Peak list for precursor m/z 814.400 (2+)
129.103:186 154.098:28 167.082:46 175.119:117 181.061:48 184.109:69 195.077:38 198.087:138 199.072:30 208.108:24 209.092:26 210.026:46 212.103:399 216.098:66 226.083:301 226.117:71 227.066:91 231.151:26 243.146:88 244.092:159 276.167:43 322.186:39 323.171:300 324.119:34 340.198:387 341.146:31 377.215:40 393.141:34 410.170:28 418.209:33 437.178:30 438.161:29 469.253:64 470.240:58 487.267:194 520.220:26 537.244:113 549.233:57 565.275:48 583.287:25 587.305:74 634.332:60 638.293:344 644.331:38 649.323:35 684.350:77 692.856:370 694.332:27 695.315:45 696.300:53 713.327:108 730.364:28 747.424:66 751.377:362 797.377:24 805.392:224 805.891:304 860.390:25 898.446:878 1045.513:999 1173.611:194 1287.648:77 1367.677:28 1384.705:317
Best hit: QDPNKFFITC(cam)TTR
Chance of being right: 0.99
PTMs: carbamidomethylation on C10; Formula: C71H110N20O22S; Intensity explained: 82%; Residues the ladder does not order: Q1-D2
Peaks accounted for: y(8) = 1045.513 | y(7) = 898.446 | internal PN = 212.103 | internal PNK = 340.198 | y(11)(2+) = 692.856 | y(6) = 751.377 | y(5) = 638.293 | y(11) = 1384.705 | p-NH3(2+) = 805.891 | b(2)-H2O = 226.083 | p-H2O(2+) = 805.392 | internal PNKF = 487.267 | y(9) = 1173.611 | b(2) = 244.092 | y(1) = 175.119 | y(4) = 537.244 | b(6)-NH3 = 713.327 | b(2)-NH3 = 227.066 | internal NK = 243.146 | y(10) = 1287.648 | y(11)-NH3(2+) = 684.350 | y(9)(2+) = 587.305 | internal PN-CO = 184.109 | internal PNKFFI = 747.424 | a(2) = 216.098 | internal PNKFF = 634.332 | b(5)-H2O = 565.275 | y(2) = 276.167 | y(3) = 377.215 | y(10)(2+) = 644.331 | b(3)-NH3 = 324.119 | b(3) = 341.146 | b(4)-H2O = 437.178 | b(4)-NH3 = 438.161 | y(11)-NH3 = 1367.677 | y(4)-NH3 = 520.220 | b(5) = 583.287 | b(7)-NH3 = 860.390

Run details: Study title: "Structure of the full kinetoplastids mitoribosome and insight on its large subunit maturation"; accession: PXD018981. Organisms in this study: Leishmania tarentolae and Trypanosoma cruzi cruzi. Instrument: Q Exactive.